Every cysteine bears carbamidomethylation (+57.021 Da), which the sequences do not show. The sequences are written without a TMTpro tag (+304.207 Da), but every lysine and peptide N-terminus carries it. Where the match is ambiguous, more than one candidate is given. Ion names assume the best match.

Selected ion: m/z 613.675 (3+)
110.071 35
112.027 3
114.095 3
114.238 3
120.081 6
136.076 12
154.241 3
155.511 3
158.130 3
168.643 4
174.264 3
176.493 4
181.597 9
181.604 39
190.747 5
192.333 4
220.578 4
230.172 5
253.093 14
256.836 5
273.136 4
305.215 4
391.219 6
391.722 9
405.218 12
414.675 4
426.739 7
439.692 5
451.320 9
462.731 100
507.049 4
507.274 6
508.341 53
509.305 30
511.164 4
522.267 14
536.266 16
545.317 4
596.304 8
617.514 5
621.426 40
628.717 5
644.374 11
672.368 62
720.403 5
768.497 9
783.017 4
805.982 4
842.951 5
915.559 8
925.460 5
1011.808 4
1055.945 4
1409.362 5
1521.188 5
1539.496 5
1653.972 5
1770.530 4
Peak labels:
451.320  y1 +K
508.341  y2 +G
621.426  y3 +L
768.497  y4 +F
915.559  y5 +F
509.305  b2 +GF
672.368  b3 +Y
405.218  b4++ +H
462.731  b5++ +D
536.266  b6++ +F
644.374  a3
253.093  int(HD)
110.071  immonium H
120.081  immonium F
136.076  immonium Y
305.215  whole tag
Sequence: GFYHDFFLGK
How sure: 99%
Modifications: only the fixed ones
Monoisotopic mass: 1838.0012 Da
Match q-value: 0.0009
Organism: Mus musculus
Termini: one end was not made by the enzyme

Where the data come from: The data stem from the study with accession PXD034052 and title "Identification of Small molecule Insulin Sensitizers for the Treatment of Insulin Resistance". organism=Mus musculus. Experimental condition: multiplex: pooled TMTpro-16plex channels of mixed experimental conditions. Digestion protease: trypsin. The mass spectrometer used was Orbitrap Eclipse, with HCD as the fragmentation method.